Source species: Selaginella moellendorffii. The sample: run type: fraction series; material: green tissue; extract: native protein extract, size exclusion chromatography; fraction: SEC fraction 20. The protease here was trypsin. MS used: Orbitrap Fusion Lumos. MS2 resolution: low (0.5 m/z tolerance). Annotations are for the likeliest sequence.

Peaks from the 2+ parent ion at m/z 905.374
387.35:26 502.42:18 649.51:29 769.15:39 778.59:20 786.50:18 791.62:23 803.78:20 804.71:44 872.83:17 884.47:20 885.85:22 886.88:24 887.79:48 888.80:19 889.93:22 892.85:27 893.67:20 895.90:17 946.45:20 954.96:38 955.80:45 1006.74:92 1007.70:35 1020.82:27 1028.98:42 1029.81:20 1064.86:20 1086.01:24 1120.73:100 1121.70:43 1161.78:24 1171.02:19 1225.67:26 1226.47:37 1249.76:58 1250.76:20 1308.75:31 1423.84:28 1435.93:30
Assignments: 387.35 -> y3 | 502.42 -> y4 | 649.51 -> y5 | 769.15 -> y12 2+ | 778.59 -> y6 | 786.50 -> b7-H2O | 804.71 -> b7 or y13 2+ | 884.47 -> b8-NH3 | 1006.74 -> y8 | 1007.70 -> y8 M+1 | 1120.73 -> y9 | 1121.70 -> y9 M+1 | 1161.78 -> b10 | 1249.76 -> y10 | 1250.76 -> y10 M+1 | 1308.75 -> b11 | 1423.84 -> b12 | 1435.93 -> y11
Proposed sequence: DSATWENPMEFDPDR
Confidence in the match: near certain, 99%
Molecular formula: C77H108N20O29S | Theoretical neutral mass: 1808.7312 Da | Backbone bonds with an ion: 9 of 14 | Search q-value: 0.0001 | Neutral mass: 1808.733 Da | Stretches of unproven order: D1-A3, P8-M9, P13-R15